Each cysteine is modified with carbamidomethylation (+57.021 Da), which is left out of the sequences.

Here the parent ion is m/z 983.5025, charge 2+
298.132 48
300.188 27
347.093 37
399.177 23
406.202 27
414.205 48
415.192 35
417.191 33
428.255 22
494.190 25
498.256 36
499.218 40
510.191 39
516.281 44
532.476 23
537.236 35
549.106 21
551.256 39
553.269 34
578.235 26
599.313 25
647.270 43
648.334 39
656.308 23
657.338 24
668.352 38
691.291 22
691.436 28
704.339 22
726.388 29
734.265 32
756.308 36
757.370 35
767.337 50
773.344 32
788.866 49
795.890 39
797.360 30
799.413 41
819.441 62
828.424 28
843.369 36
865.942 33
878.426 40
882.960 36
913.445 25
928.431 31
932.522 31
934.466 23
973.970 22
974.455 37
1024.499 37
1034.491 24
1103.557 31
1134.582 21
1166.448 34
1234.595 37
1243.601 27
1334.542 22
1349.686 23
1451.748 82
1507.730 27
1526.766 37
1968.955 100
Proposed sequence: TIDSVTSAQMLQGCTILK 90%
Modified residues: only the fixed ones
Calculated monoisotopic mass: 1964.9911 Da
Precursor mass error: -0.3 ppm
Intensity explained: 13%
Bonds covered: 5 of 17
Protein: Insulin-like growth factor 1 receptor (Igf1r, Q60751)
Protein positions: 341-358
Observed mass: 1964.990 Da
Order not shown by the fragments: T1-S4, V5-T6, A8-M10, Q12-K18
Fragment ions:
298.132 48 n/a
300.188 27 n/a
347.093 37 n/a
399.177 23 n/a
406.202 27 n/a
414.205 48 n/a
415.192 35 n/a
417.191 33 b4
428.255 22 n/a
494.190 25 n/a
498.256 36 b5-H2O
499.218 40 n/a
510.191 39 n/a
516.281 44 n/a
532.476 23 n/a
537.236 35 n/a
549.106 21 n/a
551.256 39 n/a
553.269 34 n/a
578.235 26 n/a
599.313 25 b6-H2O
647.270 43 n/a
648.334 39 n/a
656.308 23 n/a
657.338 24 n/a
668.352 38 n/a
691.291 22 n/a
691.436 28 n/a
704.339 22 b7
726.388 29 n/a
734.265 32 n/a
756.308 36 n/a
757.370 35 b8-H2O
767.337 50 n/a
773.344 32 n/a
788.866 49 n/a
795.890 39 n/a
797.360 30 n/a
799.413 41 n/a
819.441 62 y7
828.424 28 n/a
843.369 36 n/a
865.942 33 n/a
878.426 40 n/a
882.960 36 n/a
913.445 25 n/a
928.431 31 n/a
932.522 31 y8
934.466 23 n/a
973.970 22 n/a
974.455 37 n/a
1024.499 37 n/a
1034.491 24 b10
1103.557 31 n/a
1134.582 21 n/a
1166.448 34 n/a
1234.595 37 n/a
1243.601 27 n/a
1334.542 22 n/a
1349.686 23 y12
1451.748 82 n/a
1507.730 27 n/a
1526.766 37 n/a
1968.955 100 n/a

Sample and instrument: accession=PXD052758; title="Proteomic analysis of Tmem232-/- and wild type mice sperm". The sample is from Mus musculus. Experimental condition: material: sperm from caudal epididymis; time: 8 weeks old; multiplexed genotypes: Tmem232 knockout and wild type. The protein sample was treated with trypsin for digestion. These spectra were measured on timsTOF Pro. The software merged each recognised isotope cluster into one peak at charge 1.